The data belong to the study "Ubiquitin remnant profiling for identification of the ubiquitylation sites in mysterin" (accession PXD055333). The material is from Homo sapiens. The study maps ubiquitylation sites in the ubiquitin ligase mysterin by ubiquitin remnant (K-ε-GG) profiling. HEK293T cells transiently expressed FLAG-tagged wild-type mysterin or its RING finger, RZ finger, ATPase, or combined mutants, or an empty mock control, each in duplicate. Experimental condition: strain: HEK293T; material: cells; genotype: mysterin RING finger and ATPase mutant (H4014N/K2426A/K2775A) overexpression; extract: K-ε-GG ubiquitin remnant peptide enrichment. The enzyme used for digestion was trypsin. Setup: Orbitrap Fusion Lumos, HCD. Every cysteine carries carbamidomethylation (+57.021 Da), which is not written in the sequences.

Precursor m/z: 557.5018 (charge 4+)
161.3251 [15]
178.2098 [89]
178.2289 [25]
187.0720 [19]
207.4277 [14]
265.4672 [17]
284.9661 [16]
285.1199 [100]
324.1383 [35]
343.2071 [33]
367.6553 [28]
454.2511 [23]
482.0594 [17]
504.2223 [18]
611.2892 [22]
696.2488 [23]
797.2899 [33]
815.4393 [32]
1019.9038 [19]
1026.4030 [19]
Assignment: AHHEVCPK(+114.04)FPLTCDGCGK
Match confidence: possible
Observed mass: 2225.978 Da
Assigned peaks: b6^2 (367.66) | y9^2 (504.22) | y6 (696.25) | y7 (797.29)